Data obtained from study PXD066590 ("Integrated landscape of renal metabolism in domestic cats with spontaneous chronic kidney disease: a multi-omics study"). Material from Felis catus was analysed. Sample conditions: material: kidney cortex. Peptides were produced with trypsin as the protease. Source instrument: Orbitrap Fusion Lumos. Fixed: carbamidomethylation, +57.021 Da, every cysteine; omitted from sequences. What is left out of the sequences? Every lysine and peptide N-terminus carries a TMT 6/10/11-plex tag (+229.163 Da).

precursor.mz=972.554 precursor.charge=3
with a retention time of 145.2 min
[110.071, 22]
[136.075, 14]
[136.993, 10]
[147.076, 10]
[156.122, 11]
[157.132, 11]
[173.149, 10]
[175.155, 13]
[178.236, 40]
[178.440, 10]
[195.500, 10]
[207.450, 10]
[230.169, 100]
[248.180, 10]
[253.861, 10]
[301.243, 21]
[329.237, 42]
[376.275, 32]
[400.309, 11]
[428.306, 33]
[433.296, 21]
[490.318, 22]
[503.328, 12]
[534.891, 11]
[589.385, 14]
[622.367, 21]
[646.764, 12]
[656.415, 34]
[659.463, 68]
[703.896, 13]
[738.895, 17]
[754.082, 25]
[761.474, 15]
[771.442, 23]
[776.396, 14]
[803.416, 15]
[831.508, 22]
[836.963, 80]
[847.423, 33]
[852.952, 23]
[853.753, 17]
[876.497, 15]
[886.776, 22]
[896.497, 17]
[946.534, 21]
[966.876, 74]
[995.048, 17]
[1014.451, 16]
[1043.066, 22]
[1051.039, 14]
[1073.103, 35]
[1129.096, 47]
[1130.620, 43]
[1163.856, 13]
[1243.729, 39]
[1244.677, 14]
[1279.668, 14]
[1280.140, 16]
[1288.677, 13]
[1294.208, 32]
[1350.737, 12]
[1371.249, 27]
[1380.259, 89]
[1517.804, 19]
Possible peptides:
1) VVLDDKDYFLFRDGDILGK, probability 0.99
PTMs: only the fixed ones
Share of listed intensity explained: 55%
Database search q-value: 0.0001
Peak labels:
136.08,imm(Y)
230.17,cleaved tag
301.24,a1
329.24,b1
376.28,y1
400.31,a2
428.31,b2
433.30,y2
622.37,b7^2
656.42,b4
659.46,y4
703.90,b8^2
771.44,b5
831.51,y6
836.96,y12^2
946.53,y7
966.88,precursor-NH3^3
1043.07,b13^2
1073.10,y14^2
1129.10,b15^2
1130.62,y15^2
1243.73,b7
1244.68,y17^2
1294.21,y18^2